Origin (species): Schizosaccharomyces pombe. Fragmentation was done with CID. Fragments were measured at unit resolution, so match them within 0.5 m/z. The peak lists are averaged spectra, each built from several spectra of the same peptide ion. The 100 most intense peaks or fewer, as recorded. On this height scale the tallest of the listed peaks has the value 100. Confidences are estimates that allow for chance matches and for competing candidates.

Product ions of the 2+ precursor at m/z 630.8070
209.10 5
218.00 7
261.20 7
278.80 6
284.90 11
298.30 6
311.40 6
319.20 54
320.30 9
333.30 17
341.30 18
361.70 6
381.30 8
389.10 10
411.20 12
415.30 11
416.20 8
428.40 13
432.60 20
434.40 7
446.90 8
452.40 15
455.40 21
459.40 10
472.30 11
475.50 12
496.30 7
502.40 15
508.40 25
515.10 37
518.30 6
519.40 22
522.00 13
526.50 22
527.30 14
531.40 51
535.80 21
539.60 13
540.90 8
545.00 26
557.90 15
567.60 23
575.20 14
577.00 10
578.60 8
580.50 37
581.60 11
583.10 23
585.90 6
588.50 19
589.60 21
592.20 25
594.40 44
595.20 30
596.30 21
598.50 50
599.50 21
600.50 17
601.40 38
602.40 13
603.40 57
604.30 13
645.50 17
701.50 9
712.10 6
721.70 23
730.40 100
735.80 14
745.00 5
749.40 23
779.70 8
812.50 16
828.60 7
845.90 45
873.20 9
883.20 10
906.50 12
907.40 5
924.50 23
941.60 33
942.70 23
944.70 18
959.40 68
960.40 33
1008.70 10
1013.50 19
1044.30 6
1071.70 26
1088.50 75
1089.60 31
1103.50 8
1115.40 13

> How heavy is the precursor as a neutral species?
Evaluating 2 × (m/z − 1.00728) gives 1259.599 Da.

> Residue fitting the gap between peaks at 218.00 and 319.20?
The difference is 101.20, which corresponds to threonine (T), residue mass 101.05.

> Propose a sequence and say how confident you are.
TAENDNPSLTAK, probability 99%

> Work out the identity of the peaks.
218.00 (y2); 319.20 (y3); 519.40 (y5); 730.40 (y7); 959.40 (y9); 1088.50 (y10); 545.00 (y10^2); 580.50 (y11^2); 531.40 (b5); 415.30 (y4-NH3); 828.60 (y8-NH3); 924.50 (b9-H2O); 960.40 (y9 iso1); 1089.60 (y10 iso1)

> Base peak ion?
That peak, m/z 730.40, is y7: the last 7 residues (NPSLTAK), charge 1+.

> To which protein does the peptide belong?
2,5-diamino-6-ribosylamino-4(3H)-pyrimidinone 5'-phosphate reductase (SPBC21C3.10c, Q9P7L3), residues 68 to 79.

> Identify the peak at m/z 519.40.
m/z 519.40 is assigned as y5, that is, the last 5 residues (SLTAK), charge 1+.

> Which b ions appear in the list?
b5.